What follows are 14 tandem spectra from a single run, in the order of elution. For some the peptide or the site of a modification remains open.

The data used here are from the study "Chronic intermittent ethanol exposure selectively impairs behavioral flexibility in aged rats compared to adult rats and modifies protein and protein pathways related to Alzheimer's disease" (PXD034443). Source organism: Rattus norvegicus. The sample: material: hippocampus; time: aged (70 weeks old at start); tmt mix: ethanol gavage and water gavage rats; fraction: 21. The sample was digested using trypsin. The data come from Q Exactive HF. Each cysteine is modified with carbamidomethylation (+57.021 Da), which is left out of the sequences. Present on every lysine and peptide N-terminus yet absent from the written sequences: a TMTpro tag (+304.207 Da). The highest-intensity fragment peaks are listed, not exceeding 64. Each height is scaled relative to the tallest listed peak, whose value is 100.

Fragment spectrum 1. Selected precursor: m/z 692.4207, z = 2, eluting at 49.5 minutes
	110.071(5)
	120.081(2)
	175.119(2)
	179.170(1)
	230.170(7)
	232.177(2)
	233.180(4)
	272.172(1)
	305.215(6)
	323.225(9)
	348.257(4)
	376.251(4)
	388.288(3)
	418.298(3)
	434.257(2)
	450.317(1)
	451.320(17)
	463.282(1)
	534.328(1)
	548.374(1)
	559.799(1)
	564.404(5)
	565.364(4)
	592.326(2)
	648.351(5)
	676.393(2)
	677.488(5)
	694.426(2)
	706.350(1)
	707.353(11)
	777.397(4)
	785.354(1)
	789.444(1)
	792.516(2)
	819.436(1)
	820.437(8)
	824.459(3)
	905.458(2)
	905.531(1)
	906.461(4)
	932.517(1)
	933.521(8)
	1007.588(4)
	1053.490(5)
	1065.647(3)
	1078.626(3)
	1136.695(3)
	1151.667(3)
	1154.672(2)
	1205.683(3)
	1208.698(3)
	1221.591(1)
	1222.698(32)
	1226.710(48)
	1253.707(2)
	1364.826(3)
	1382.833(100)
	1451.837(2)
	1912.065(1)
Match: ASEDLLK - 55%; or ASEDIIK - 40%
Leucine and isoleucine cannot be told apart here.
Explained peaks under the best match: y1 451.320, y2 564.404, y3 677.488, y4 792.516, b1 376.251, b2 463.282, b3 592.326, b4 707.353, b5 820.437, b6 933.521, a1 348.257, a6 905.531, whole tag 305.215

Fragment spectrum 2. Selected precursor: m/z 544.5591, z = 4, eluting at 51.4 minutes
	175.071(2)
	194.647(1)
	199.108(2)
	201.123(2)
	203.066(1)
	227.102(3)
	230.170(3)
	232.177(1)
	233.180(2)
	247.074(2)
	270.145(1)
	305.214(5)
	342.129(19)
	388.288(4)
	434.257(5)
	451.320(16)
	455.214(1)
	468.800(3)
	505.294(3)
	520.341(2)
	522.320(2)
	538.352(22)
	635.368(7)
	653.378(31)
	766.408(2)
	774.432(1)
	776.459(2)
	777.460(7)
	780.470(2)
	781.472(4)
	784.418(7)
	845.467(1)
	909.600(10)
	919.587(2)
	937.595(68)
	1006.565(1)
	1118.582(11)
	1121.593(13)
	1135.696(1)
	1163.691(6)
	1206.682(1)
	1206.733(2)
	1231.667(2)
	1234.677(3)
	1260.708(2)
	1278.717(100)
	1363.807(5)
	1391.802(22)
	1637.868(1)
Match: EAKPEDLMDSK - 85%; or EAKPDELMDSK - 10%
More than one sequence is compatible with the scan.
Explained peaks under the best match: y1 451.320, y2 538.352, y3 653.378, y4 784.418, b1 434.257, b2 505.294, b3 937.595, b5 1163.691, b6 1278.717, b7 1391.802, b9 1637.868, y2-H2O 520.341, y3-H2O 635.368, y4-H2O 766.408, b3-H2O 919.587, b6-H2O 1260.708, a3 909.600, a5 1135.696, a7 1363.807, internal DS-CO 175.071, internal PE-CO 199.108, internal DS 203.066, internal PE 227.102, internal MD 247.074, internal PED 342.129, internal PEDL 455.214, internal KPED 774.432, whole tag 305.214

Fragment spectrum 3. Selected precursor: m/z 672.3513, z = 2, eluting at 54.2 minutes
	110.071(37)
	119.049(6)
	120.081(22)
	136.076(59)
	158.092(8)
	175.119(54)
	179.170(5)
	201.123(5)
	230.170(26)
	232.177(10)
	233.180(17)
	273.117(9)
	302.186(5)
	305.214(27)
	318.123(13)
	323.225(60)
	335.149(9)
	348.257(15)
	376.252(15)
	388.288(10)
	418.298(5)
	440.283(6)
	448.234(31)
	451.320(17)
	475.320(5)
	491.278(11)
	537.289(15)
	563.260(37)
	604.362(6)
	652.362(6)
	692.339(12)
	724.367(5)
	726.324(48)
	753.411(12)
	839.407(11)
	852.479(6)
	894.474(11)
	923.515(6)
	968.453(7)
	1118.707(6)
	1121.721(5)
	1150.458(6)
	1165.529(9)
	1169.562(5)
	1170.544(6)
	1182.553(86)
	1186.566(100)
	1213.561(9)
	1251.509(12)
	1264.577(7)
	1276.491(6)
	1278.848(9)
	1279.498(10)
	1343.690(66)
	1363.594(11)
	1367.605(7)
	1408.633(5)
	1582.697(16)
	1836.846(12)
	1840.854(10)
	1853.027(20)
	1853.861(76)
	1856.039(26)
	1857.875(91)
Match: AFETVAMDR - 90%
Explained peaks: y1 175.119, y6 692.339, y8 968.453, b1 376.252, b3 652.362, b4 753.411, b5 852.479, b6 923.515, y1-NH3 158.092, y2-NH3 273.117, a1 348.257, prec 1343.690, Imm-F 120.081, whole tag 305.214

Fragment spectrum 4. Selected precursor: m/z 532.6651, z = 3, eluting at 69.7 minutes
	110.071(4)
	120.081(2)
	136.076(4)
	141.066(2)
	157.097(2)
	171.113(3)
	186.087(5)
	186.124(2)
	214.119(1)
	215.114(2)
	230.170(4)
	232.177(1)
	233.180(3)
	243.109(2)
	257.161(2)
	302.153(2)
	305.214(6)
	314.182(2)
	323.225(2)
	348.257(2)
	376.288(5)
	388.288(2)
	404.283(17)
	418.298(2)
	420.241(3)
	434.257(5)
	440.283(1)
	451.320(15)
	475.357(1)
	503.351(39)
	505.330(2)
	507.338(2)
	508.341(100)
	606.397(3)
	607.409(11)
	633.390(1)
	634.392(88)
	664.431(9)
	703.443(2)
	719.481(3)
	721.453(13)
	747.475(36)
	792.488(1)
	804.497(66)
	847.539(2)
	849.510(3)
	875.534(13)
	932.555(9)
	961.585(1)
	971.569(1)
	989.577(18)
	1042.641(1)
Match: VVMLGAGGVGK - 99%
Explained peaks: y1 451.320, y2 508.341, y3 607.409, y4 664.431, y5 721.453, y6 792.488, y7 849.510, b1 404.283, b2 503.351, b3 634.392, b4 747.475, b5 804.497, b6 875.534, b7 932.555, b8 989.577, b8-H2O 971.569, a1 376.288, a2 475.357, a3 606.397, a4 719.481, a6 847.539, a8 961.585, internal GV 157.097, internal LG 171.113, internal GAG 186.087, internal GGV 214.119, internal GAGG 243.109, internal MLG 302.153, whole tag 305.214

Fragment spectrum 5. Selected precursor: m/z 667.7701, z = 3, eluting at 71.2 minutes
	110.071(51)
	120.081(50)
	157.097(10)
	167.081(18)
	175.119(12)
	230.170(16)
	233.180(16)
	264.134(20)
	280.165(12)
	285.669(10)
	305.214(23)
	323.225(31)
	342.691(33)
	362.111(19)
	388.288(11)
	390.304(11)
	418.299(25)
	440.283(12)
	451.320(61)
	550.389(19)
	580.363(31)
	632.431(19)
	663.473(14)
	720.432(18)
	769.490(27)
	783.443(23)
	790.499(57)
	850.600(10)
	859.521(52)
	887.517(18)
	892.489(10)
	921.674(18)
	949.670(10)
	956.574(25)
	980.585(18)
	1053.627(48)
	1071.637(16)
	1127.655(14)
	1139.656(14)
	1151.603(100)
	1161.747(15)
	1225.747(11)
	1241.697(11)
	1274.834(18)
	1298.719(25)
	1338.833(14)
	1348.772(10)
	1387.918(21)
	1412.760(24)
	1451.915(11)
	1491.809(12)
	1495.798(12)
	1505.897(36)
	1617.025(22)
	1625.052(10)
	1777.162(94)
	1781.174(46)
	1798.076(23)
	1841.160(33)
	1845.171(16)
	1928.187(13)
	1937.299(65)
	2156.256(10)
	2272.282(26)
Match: IKVM[+15.9949]ELLVK - 90%
Explained peaks: y1 451.320, y2 550.389, y3 663.473, b1 418.299, b2 850.600, b3 949.670, b5 1225.747, b6 1338.833, b7 1451.915, b5-CH4SO 1161.747, b6-CH4SO 1274.834, b7-CH4SO 1387.918, a1 390.304, a3 921.674, whole tag 305.214

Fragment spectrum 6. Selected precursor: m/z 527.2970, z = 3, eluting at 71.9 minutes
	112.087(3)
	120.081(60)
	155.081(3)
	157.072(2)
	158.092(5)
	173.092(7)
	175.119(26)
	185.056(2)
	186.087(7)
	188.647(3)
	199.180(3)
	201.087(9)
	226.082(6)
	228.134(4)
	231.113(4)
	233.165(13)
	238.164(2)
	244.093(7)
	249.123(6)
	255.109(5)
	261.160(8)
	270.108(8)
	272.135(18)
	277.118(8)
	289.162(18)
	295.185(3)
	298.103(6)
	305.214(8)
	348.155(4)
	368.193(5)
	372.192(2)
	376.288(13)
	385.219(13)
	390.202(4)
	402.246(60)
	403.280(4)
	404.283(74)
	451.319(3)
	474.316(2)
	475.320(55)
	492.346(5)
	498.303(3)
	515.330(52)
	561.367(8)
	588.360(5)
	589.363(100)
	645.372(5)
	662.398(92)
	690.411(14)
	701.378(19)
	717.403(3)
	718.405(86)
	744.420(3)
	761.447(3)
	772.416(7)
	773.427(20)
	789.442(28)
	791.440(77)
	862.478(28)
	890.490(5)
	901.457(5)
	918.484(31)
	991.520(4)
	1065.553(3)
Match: VANEAEFILNR - 99%
Explained peaks: y1 175.119, y2 289.162, y3 402.246, y4 515.330, y5 662.398, y6 791.440, y7 862.478, y8 991.520, b1 404.283, b2 475.320, b3 589.363, b4 718.405, b5 789.442, b6 918.484, b7 1065.553, y1-NH3 158.092, y2-NH3 272.135, y3-NH3 385.219, y4-NH3 498.303, y5-NH3 645.372, y6-H2O 773.427, b4-NH3 701.378, b5-NH3 772.416, b6-NH3 901.457, a1 376.288, a3 561.367, a4 690.411, a5 761.447, a6 890.490, internal EA-CO 173.092, internal AN 186.087, internal EA 201.087, internal NE-H2O 226.082, internal LN 228.134, internal FI-CO 233.165, internal NE 244.093, internal EF-CO 249.123, internal FI 261.160, internal EF 277.118, internal AEF 348.155, internal EFI-H2O 372.192, internal EFI 390.202, Imm-R-NH3 112.087, Imm-F 120.081, whole tag 305.214

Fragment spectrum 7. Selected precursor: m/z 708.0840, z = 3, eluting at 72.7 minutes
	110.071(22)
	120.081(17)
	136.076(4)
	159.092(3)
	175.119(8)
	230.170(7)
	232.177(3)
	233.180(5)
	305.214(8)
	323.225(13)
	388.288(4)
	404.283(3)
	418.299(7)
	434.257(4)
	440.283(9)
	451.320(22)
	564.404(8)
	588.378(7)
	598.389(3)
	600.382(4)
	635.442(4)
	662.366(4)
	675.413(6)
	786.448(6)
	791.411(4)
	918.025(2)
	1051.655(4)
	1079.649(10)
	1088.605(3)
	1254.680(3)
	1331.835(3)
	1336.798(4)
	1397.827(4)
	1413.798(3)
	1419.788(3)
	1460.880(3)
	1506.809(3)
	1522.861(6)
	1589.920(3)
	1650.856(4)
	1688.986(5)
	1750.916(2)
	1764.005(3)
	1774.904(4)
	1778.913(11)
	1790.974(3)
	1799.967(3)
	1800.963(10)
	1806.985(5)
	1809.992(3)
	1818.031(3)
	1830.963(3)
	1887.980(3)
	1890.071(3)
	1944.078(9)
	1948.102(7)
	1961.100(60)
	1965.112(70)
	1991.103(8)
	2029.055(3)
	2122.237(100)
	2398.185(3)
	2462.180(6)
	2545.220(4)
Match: EVEELKGELQAIR - 90%
Explained peaks: y1 175.119, y5 600.382, y7 786.448, y9 1331.835, y10 1460.880, y11 1589.920, y12 1688.986, b1 434.257, b3 662.366, b4 791.411, b6 1336.798, b8 1522.861, b10 1764.005, b11 2+ 918.025, prec 2122.237, whole tag 305.214

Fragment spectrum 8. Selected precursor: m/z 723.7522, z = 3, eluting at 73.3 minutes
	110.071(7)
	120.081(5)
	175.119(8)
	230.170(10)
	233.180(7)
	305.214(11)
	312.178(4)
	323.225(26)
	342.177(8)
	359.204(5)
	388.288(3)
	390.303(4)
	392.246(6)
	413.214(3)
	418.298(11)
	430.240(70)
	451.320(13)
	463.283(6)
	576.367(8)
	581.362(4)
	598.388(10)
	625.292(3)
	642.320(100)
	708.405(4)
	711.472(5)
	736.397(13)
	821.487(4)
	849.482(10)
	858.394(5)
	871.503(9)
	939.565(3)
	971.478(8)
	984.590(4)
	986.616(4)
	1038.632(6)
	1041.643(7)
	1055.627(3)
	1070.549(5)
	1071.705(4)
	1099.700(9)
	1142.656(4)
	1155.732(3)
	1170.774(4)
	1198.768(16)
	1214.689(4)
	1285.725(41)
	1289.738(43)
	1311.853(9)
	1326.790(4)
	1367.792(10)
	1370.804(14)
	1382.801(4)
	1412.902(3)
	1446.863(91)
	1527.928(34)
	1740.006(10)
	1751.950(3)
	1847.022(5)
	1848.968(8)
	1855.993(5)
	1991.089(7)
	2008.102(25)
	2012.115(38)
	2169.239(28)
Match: no confident match

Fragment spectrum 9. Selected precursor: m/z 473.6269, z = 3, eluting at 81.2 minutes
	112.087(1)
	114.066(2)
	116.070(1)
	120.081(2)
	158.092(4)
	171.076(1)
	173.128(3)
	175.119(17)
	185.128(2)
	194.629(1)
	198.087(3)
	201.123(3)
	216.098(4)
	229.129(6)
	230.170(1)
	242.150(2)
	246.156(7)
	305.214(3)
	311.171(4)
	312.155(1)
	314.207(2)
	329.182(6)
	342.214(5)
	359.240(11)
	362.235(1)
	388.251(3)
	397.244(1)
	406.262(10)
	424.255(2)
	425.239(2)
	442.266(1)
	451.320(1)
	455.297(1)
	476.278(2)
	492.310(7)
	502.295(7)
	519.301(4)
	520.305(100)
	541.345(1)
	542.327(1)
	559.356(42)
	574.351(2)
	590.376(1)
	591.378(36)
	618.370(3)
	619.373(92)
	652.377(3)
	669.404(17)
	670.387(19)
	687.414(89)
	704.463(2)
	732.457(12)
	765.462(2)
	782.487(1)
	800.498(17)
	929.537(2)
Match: TNVIQSLLAR - 99%
Explained peaks: y1 175.119, y2 246.156, y3 359.240, y5 559.356, y6 687.414, y7 800.498, b1 406.262, b2 520.305, b3 619.373, b4 732.457, y1-NH3 158.092, y2-NH3 229.129, y3-NH3 342.214, y4-NH3 455.297, y5-H2O 541.345, y5-NH3 542.327, y6-H2O 669.404, y6-NH3 670.387, y7-H2O 782.487, b2-H2O 502.295, b6-H2O 929.537, a2 492.310, a3 591.378, a4 704.463, internal SL-CO 173.128, internal LA 185.128, internal QS-H2O 198.087, internal SL 201.123, internal QS 216.098, internal IQ 242.150, internal IQS-H2O 311.171, internal SLL 314.207, internal IQS 329.182, internal IQSL 442.266, Imm-R-NH3 112.087, whole tag 305.214

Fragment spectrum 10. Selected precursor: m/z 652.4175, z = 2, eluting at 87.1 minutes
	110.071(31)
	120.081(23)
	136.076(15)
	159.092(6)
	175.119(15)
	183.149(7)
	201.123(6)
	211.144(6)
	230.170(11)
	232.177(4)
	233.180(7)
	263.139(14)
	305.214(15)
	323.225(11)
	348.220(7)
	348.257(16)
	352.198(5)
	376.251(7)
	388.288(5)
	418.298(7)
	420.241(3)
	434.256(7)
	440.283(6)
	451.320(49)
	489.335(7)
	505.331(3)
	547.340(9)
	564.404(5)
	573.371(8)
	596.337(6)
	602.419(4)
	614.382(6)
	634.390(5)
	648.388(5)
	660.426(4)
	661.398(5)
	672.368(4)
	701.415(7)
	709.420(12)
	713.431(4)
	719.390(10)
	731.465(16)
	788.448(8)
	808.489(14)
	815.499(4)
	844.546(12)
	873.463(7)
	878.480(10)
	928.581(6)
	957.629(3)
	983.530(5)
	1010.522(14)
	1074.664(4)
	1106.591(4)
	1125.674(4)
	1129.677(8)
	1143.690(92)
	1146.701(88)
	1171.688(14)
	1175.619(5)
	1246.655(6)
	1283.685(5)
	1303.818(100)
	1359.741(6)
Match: ALIEILATR - 90%
Explained peaks: y1 175.119, y5 573.371, y7 815.499, y8 928.581, b1 376.251, b2 489.335, b3 602.419, b4 731.465, b5 844.546, b6 957.629, a1 348.257, prec 1303.818, whole tag 305.214

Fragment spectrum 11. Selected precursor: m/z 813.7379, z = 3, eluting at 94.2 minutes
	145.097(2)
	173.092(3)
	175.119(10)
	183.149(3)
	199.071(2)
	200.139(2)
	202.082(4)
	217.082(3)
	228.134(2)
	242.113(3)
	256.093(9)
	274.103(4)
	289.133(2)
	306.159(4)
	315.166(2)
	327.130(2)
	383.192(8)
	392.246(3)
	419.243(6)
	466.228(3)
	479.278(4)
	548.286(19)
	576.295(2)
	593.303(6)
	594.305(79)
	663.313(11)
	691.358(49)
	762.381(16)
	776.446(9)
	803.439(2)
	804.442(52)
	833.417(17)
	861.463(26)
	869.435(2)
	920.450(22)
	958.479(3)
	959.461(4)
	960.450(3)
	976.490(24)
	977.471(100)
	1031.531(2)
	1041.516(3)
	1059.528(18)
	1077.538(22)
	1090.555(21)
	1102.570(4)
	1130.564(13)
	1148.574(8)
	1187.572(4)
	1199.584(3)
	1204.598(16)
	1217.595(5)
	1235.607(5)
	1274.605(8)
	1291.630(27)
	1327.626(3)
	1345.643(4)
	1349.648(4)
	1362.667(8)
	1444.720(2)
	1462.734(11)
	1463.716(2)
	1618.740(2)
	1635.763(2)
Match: SSDPLGDTASNLGSAVDELMR - 99%
Explained peaks: y1 175.119, y2 306.159, y3 419.243, y4 548.286, y5 663.313, y6 762.381, y7 833.417, y8 920.450, y9 977.471, y10 1090.555, y11 1204.598, y12 1291.630, y13 1362.667, y14 1463.716, y16 1635.763, b1 392.246, b2 479.278, b3 594.305, b4 691.358, b5 804.442, b6 861.463, b7 976.490, b8 1077.538, b9 1148.574, b10 1235.607, b11 1349.648, b12 1462.734, y2-NH3 289.133, y9-H2O 959.461, y9-NH3 960.450, y11-NH3 1187.572, y12-NH3 1274.605, y13-NH3 1345.643, y16-NH3 1618.740, b3-H2O 576.295, b7-H2O 958.479, b8-H2O 1059.528, b9-H2O 1130.564, b10-H2O 1217.595, b12-H2O 1444.720, a5 776.446, internal TA-CO 145.097, internal TA 173.092, internal DT-H2O 199.071, internal NL-CO 200.139, internal SN 202.082, internal DT 217.082, internal NL 228.134, internal GDT-H2O 256.093, internal GDT 274.103, internal SNL 315.166, internal DPLG 383.192

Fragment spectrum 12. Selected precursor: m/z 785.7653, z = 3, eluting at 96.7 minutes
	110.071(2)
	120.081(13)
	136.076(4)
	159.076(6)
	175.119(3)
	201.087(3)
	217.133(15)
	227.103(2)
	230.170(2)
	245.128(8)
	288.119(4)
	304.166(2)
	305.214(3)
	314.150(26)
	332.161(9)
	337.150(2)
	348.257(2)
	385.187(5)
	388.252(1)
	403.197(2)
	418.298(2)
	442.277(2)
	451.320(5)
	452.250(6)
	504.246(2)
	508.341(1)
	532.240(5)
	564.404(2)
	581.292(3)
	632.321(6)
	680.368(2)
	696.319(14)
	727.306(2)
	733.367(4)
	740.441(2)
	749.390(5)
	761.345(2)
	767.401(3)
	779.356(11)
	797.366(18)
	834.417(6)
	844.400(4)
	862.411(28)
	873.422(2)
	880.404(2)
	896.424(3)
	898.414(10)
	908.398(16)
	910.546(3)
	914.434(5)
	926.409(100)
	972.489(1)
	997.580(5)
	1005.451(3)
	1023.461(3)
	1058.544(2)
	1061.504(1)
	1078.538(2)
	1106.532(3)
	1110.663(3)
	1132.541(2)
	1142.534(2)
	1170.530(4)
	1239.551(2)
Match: NFNSM[+15.9949]FAIISGLNLAPVAR - 90%
Explained peaks: y1 175.119, y4 442.277, y7 740.441, y9 910.546, y10 997.580, y11 1110.663, b3 680.368, b4 767.401, b5 914.434, b6 1061.504, b7 1132.541, b4-H2O 749.390, b5-H2O 896.424, Imm-F 120.081, whole tag 305.214

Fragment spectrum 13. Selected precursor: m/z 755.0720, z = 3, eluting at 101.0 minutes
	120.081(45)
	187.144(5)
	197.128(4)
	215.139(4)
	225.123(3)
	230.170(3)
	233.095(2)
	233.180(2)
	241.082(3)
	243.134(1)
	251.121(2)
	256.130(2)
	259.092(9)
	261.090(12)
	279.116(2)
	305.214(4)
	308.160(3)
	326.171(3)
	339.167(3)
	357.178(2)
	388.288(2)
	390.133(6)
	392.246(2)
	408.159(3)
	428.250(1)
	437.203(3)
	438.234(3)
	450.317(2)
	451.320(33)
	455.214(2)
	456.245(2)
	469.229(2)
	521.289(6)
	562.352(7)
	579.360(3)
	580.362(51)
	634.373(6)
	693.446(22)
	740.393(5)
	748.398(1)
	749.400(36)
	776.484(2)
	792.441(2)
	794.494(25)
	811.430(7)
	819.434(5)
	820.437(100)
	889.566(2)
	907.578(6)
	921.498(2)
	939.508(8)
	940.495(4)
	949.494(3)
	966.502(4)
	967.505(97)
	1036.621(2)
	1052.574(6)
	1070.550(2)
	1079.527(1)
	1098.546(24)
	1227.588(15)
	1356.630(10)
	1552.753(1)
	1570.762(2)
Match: SELDAFMEELTLEK - 99%
Explained peaks: y1 451.320, y2 580.362, y3 693.446, y4 794.494, y5 907.578, y6 1036.621, b1 392.246, b2 521.289, b3 634.373, b4 749.400, b5 820.437, b6 967.505, b7 1098.546, b8 1227.588, b9 1356.630, b11 1570.762, y2-H2O 562.352, y4-H2O 776.484, y5-H2O 889.566, b6-H2O 949.494, b11-H2O 1552.753, a5 792.441, a6 939.508, a7 1070.550, internal LT-CO 187.144, internal LT-H2O 197.128, internal LT 215.139, internal EL-H2O 225.123, internal ME-CO 233.095, internal EE-H2O 241.082, internal EL 243.134, internal FM-CO 251.121, internal EE 259.092, internal ME 261.090, internal FM 279.116, internal MEE 390.133, internal FME 408.159, Imm-F 120.081, whole tag 305.214

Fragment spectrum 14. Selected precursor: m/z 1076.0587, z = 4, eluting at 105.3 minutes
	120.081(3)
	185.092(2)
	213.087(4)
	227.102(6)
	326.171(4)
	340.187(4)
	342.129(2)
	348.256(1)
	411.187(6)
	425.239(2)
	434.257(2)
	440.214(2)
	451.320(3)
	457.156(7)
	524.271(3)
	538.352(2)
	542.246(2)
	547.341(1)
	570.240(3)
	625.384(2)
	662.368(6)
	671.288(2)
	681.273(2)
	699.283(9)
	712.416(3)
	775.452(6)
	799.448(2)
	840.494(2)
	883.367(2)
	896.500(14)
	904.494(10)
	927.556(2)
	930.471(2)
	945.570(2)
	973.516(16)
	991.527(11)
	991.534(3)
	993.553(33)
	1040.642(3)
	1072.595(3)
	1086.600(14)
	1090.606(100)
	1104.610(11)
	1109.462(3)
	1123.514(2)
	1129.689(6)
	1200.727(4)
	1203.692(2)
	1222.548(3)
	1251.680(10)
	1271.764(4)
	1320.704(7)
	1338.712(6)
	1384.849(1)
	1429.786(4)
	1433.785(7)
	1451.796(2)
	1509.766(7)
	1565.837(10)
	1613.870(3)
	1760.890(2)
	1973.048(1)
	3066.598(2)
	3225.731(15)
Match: EIDLESIFSLNPDLVPDEDIEPSPEIPPPSSSSK - 99%
Explained peaks: y1 451.320, y2 538.352, y3 625.384, y4 712.416, y5 799.448, y6 896.500, y7 993.553, y8 1090.606, y9 1203.692, y11 1429.786, y13 1613.870, b1 434.257, b2 547.341, b3 662.368, b4 775.452, b5 904.494, b6 991.527, b7 1104.610, b8 1251.680, b9 1338.712, b10 1451.796, b11 1565.837, y8-H2O 1072.595, b6-H2O 973.516, b7-H2O 1086.600, b9-H2O 1320.704, b10-H2O 1433.785, b13-NH3 1760.890, b15-NH3 1973.048, internal PS 185.092, internal PD 213.087, internal EP 227.102, internal PDL 326.171, internal IEP 340.187, internal PDE 342.129, internal EPSP 411.187, internal PDLV 425.239, internal LNPD 440.214, internal PDED 457.156, internal PSPEI 524.271, internal PDEDI 570.240, internal PDEDIE 699.283, Imm-F 120.081